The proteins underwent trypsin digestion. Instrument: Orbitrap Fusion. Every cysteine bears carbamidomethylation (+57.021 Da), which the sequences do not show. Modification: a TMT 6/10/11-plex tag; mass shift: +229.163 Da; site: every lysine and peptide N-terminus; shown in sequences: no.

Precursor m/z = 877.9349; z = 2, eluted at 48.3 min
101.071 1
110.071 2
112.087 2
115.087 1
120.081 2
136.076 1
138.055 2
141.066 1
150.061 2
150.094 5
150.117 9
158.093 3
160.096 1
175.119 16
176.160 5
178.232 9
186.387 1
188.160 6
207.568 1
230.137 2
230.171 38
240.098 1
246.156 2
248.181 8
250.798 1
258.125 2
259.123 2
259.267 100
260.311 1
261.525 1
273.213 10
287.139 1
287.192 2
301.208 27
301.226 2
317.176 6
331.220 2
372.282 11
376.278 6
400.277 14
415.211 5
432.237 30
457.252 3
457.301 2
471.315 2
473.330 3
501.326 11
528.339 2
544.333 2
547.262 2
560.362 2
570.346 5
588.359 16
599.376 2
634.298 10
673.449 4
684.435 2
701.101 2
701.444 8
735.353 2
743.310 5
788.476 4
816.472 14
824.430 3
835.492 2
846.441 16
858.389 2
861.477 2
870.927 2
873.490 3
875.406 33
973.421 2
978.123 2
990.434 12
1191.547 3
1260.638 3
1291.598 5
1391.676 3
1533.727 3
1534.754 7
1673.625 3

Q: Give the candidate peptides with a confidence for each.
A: AVTSIDGM[Oxidation]TSDWAR - 99%

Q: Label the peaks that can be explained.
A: {"R-NH3 immonium": 112.087, "y1-NH3+": 158.093, "y1+": 175.119, "tag ion": 230.171, "y2+": 246.156, "a1+": 273.213, "b1+": 301.208, "a2+": 372.282, "b2+": 400.277, "y3-NH3+": 415.211, "y3+": 432.237, "a3+": 473.330, "b3+": 501.326, "y4+": 547.262, "a4+": 560.362, "b4-H2O+": 570.346, "b4+": 588.359, "y5+": 634.298, "a5+": 673.449, "b5+": 701.444, "y6+": 735.353, "a6+": 788.476, "b6+": 816.472, "b7+": 873.490, "y8-CH4SO+": 875.406, "y9-CH4SO+": 990.434, "y12-CH4SO+": 1291.598}

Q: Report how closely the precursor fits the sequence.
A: The m/z should be 877.9327 in theory, so the error is +2.5 ppm.

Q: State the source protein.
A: GMP synthase [glutamine-hydrolyzing] (guaA, P29727), residues 462 to 475.

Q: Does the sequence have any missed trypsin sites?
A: No.